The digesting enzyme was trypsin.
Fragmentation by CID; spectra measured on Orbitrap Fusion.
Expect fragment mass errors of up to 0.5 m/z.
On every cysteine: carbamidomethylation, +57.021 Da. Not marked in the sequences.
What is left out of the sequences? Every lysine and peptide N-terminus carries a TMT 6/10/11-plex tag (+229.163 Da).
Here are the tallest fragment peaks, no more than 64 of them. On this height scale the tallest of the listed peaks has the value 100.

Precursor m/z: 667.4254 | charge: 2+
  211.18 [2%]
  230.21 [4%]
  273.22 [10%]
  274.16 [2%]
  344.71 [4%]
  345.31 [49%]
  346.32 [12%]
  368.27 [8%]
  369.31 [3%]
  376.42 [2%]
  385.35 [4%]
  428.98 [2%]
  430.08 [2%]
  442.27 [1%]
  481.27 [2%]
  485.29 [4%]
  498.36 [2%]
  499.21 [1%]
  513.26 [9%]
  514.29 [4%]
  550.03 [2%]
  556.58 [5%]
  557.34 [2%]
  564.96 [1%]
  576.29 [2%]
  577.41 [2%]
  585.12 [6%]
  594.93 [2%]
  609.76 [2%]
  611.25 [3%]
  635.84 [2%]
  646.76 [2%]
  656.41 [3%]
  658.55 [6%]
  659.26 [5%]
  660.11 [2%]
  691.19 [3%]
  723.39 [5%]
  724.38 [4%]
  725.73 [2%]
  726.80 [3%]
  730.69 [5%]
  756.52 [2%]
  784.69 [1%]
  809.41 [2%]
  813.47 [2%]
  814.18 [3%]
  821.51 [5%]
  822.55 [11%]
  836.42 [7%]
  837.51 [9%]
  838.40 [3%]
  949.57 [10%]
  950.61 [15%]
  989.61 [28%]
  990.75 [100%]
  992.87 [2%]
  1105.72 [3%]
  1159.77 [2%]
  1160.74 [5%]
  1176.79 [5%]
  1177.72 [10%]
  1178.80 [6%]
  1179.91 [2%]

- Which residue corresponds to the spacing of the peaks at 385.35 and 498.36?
  Peak-to-peak difference 113.01; matches leucine or isoleucine (L/I), residue mass 113.08.

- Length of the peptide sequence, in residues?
  Residue count: 10.

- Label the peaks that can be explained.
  {"385.35": "y3", "498.36": "y4", "821.51": "y7", "989.61": "y9", "345.31": "b1", "442.27": "b2", "513.26": "b3", "723.39": "b5", "836.42": "b6", "949.57": "b7", "1159.77": "b9", "368.27": "y3-NH3", "485.29": "a3", "658.55": "precursor-H2O(2+)", "514.29": "b3 13C"}

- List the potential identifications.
  DPAPLLLPLR
ID confidence: 0.99

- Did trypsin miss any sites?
  None present.